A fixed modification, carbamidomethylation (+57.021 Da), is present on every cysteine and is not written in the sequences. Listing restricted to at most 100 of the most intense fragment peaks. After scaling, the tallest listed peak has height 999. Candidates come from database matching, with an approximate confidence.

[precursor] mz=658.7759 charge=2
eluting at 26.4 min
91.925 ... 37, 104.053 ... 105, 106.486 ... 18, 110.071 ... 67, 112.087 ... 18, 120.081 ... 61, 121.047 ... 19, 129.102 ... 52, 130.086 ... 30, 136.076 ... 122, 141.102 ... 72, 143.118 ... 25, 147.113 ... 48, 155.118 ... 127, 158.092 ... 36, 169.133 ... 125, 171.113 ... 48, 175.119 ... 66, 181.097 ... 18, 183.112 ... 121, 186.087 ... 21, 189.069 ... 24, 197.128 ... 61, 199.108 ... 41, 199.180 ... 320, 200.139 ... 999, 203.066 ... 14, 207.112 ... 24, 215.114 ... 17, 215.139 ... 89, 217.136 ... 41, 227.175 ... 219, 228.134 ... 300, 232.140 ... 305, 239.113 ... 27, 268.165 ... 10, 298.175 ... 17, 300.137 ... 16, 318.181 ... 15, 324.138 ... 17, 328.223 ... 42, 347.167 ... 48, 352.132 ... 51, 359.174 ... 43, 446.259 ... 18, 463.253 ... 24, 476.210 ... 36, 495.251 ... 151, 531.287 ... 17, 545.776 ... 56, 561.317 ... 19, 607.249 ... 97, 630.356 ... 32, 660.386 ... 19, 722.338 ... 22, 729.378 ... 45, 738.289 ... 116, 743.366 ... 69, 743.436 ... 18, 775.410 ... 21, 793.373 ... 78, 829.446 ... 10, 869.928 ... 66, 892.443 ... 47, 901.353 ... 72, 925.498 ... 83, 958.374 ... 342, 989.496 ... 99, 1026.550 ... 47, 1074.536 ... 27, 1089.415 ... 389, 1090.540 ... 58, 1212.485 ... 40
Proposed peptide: NIMGYMMEDGR
Certainty: very strong, 99%
Modifications: none
Error: +1.0 ppm
Bonds covered: 9 of 10
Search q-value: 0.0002
Protein's organism: Acetivibrio thermocellus
Precursor neutral mass: 1315.537 Da
Order taken from the database: N1-I2
Peak labels: a2 at 200.14, y9 at 1089.42, y8 at 958.37, y2 at 232.14, b2 at 228.13, imm(Y) at 136.08, y6 at 738.29, imm(M) at 104.05, y5 at 607.25, y7 at 901.35, y1 at 175.12, internal MGY at 352.13, y3 at 347.17, b3 at 359.17, y1-NH3 at 158.09, y4 at 476.21, internal MG at 189.07, imm(R-NH3) at 112.09, y2-NH3 at 215.11
Likely co-fragmented peptide: LITPVAM[Oxidation]EEGLK (2+, m/z 658.86): y1 at 147.11, b2 at 227.18, b3 at 328.22, y4 at 446.26, y6 at 722.34, y7 at 793.37, y8 at 892.44, y9 at 989.50, y10 at 1090.54

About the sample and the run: Recorded for this sample: organism: SEM1b microbial consortium (Ruminiclostridium thermocellum, Coprothermobacter proteolyticus, Methanothermobacter thermautotrophicus and others); material: cells from culture; medium: spruce cellulose medium; time: 13 h. For digestion, trypsin was used. Setup: Q Exactive, HCD.